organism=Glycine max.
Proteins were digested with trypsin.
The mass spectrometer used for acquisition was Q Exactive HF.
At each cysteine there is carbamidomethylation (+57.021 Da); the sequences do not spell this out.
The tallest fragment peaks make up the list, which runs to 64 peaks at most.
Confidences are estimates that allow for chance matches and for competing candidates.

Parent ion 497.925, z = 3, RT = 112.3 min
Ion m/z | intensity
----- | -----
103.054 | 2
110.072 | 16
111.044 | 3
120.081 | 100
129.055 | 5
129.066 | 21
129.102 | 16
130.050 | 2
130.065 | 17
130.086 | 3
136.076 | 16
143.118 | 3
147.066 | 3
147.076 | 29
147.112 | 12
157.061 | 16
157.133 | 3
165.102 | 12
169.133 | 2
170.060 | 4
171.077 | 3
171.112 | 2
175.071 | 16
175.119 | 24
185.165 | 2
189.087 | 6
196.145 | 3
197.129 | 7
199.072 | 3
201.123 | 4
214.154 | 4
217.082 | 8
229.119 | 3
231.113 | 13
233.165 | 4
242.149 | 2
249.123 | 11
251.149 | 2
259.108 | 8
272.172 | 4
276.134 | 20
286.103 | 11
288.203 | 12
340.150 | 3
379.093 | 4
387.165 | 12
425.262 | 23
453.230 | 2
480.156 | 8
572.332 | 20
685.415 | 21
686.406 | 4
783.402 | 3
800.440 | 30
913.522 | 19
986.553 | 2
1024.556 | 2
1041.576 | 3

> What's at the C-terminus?
Arginine, written R.

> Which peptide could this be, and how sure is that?
SSEFQIDLFHLR
Match confidence: 99%
Close rivals: none in contention

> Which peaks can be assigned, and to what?
immonium H: 110.072
immonium F: 120.081
a2: 147.076
b2-H2O: 157.061
b2: 175.071
y1: 175.119
int(SE-CO): 189.087
int(SE-H2O): 199.072
int(ID-CO): 201.123
int(QI-CO): 214.154
int(SE): 217.082
int(ID): 229.119
int(QI): 242.149
int(HL): 251.149
int(FQ): 276.134
b3-H2O: 286.103
y2: 288.203
y3: 425.262
y4: 572.332
y5: 685.415
y6: 800.440
y7: 913.522
y8-NH3: 1024.556
y8: 1041.576

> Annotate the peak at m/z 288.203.
The m/z 288.203 peak is y2, meaning the last 2 residues (LR), charge 1+.

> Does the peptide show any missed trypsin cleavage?
There are none.

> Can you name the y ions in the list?
y1, y2, y3, y4, y5, y6, y7 and y8.